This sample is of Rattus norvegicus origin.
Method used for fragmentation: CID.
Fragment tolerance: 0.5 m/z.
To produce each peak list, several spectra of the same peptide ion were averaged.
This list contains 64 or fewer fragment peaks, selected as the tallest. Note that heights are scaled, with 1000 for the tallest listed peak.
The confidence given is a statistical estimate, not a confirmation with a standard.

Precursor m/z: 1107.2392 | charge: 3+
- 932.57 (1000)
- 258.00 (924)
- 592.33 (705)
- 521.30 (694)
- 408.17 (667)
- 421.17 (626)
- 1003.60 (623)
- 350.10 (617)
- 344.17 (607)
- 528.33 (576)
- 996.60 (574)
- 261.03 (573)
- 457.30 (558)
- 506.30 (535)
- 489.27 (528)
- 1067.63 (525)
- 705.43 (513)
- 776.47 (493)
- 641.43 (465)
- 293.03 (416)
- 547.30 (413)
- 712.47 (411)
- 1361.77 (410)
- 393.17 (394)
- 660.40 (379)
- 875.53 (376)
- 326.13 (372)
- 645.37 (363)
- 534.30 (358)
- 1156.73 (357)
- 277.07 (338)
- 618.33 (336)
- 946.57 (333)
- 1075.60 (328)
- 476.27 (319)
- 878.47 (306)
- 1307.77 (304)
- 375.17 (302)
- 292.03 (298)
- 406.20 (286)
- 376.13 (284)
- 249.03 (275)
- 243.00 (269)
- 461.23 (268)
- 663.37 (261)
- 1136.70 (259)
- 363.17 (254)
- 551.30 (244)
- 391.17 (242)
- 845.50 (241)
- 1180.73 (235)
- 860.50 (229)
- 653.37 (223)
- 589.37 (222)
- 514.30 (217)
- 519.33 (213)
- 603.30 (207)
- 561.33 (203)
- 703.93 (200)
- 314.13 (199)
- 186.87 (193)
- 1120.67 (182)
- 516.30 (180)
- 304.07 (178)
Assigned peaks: y2 (261.03), y3 (408.17), y4 (521.30), y5 (592.33), y6 (705.43), y7 (776.47), y9 (996.60), y10 (1067.63), y11 (1180.73), y19(3+) (703.93), b3 (258.00), b4 (421.17), b5 (534.30), b6 (663.37), y3-NH3 (391.17), b5-H2O (516.30)
First choice: AGEYLEASYLNLQRPYTVAIAGYALALM(ox)NK
ID confidence: fairly high, 90%
Modified residues: oxidation on M28
Molecular formula: C151H235N37O45S
Monoisotopic mass: 3318.6958 Da
Protein: Complement C3 (C3, P01026)
Protein positions: 1172-1201
Organism: Rattus norvegicus
Order taken from the database: A1-E3, A7-N11, L12-A19, G22-Y23, N29-K30